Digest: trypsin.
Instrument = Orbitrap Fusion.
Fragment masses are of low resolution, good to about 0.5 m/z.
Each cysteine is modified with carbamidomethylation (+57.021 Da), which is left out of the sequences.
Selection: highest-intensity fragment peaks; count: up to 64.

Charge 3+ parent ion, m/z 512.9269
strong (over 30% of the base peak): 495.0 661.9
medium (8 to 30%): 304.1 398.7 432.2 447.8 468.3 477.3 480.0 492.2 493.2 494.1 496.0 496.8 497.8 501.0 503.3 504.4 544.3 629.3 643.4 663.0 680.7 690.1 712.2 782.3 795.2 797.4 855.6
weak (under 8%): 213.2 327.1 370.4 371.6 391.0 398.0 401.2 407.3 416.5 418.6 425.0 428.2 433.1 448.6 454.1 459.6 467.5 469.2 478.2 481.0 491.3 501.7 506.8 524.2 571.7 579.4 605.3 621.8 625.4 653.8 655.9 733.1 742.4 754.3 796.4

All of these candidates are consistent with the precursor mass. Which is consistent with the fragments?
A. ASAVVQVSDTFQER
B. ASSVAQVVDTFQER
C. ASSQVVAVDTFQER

B; ASSVAQVVDTFQER.

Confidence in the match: confident, 99%
What each peak is:
  643.4 b7
  447.8 y7^2
  480.0 b10^2
  544.3 b6
  432.2 y3
  795.2 y6
  304.1 y2
  690.1 y12^2
  579.4 y4
  742.4 b8
  796.4 y6 isotope